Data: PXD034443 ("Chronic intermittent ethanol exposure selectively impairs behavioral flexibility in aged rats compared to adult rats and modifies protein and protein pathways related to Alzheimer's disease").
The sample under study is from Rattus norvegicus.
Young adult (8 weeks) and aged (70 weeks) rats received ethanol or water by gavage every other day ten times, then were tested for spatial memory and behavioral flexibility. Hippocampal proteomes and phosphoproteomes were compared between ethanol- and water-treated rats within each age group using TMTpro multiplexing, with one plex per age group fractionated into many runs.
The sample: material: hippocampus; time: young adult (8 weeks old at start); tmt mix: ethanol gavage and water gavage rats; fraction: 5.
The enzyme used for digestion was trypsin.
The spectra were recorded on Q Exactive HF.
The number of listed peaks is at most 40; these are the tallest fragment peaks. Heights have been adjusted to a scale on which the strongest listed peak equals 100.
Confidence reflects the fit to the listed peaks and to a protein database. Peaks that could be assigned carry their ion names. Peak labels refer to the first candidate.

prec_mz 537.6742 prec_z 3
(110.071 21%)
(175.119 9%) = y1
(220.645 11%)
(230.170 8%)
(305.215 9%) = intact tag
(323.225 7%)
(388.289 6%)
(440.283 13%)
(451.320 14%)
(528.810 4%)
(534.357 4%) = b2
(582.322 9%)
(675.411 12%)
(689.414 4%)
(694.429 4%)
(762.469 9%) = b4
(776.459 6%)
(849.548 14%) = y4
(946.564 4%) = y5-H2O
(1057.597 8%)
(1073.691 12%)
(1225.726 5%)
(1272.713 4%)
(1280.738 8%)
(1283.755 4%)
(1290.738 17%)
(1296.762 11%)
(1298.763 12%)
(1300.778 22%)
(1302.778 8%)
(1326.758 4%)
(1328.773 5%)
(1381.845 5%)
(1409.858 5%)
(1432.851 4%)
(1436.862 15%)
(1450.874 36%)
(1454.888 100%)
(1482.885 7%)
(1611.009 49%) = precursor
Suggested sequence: TK[TMTpro]LDELK[TMTpro]R
Match confidence: uncertain
Observed mass: 1610.001 Da